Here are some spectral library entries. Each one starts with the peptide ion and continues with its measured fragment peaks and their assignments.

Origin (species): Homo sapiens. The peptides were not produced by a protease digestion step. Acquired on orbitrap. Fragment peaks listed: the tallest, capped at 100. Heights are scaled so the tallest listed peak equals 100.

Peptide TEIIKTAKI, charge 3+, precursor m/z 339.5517
-----
86.097 / 100.0 <immonium L/I>
129.103 / 73.1
74.061 / 43.5 <a1>
560.379 / 37.9 <y5>
84.045 / 33.8 <immonium E-H2O>
203.103 / 31.8 <a2>
673.465 / 26.7 <y6>
231.098 / 23.6 <b2>
199.181 / 21.0 <int. II-CO>
215.140 / 20.6 <int. EI-CO>
84.082 / 20.0 <immonium K-NH3>
432.283 / 16.8 <y4>
897.577 / 14.4 <y8-H2O>
429.283 / 14.3 <int. KTAK>
786.547 / 14.2 <y7>
132.102 / 11.7 <y1>
784.488 / 11.3
260.197 / 10.6 <y2>
185.092 / 9.8
542.367 / 9.7 <y5-H2O>
140.071 / 9.1
168.066 / 7.9
655.453 / 7.8 <y6-H2O>
337.234 / 6.8 <y6++>
102.055 / 6.7 <immonium E>
331.235 / 6.7 <y3>
915.591 / 6.6 <y8>
243.134 / 6.5 <int. EI>
242.187 / 6.2 <y2-H2O>
259.911 / 5.9
414.272 / 5.8 <y4-H2O>
200.140 / 5.8 <int. AK>
213.088 / 5.7 <b2-H2O>
197.129 / 5.4
301.188 / 5.0 <int. KTA>
344.181 / 4.7 <b3>
227.176 / 3.7 <int. II>
101.071 / 3.6
72.081 / 3.3
543.360 / 3.1
638.391 / 2.9
283.177 / 2.8 <int. KTA-H2O>
447.295 / 2.8
167.082 / 2.5
440.784 / 2.2
329.182 / 2.2
243.970 / 2.1
317.145 / 2.1
272.180 / 2.0 <y5-NH3++>
802.499 / 1.9
326.171 / 1.9 <b3-H2O>
524.356 / 1.8
319.197 / 1.8
321.946 / 1.7
261.890 / 1.7
101.108 / 1.7 <immonium K>
271.687 / 1.6 <y5-H2O++>
158.081 / 1.5
84.088 / 1.4
120.081 / 1.4
147.113 / 1.4
225.124 / 1.3 <int. EI-H2O>
620.376 / 1.3
656.414 / 1.2
243.169 / 1.2 <y2-NH3>
217.174 / 1.1
303.938 / 1.1
385.264 / 1.0 <y7-NH3++>
452.282 / 1.0
527.359 / 1.0
173.128 / 1.0
-----
Chance of being right: 99%

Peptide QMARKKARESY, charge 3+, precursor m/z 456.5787
-----
1349.698 / 100.0
1187.632 / 18.3
1186.636 / 15.3
1108.623 / 13.8 <y9>
1332.677 / 11.6
1239.664 / 11.1 <y10>
625.295 / 6.6 <y5>
1169.625 / 6.5 <b10-NH3>
1367.726 / 5.7 <precursor>
726.409 / 4.4 <b6-NH3>
136.076 / 3.6 <immonium Y>
1304.685 / 3.4
753.386 / 3.3 <y6>
598.315 / 3.0 <b5-NH3>
129.102 / 2.8
167.082 / 2.3
445.232 / 2.2
1151.604 / 2.2
1091.601 / 1.9 <y9-NH3>
182.082 / 1.9 <y1>
1123.611 / 1.6
1037.588 / 1.5 <y8>
184.109 / 1.1
165.055 / 1.0
-----
Chance of being right: 99%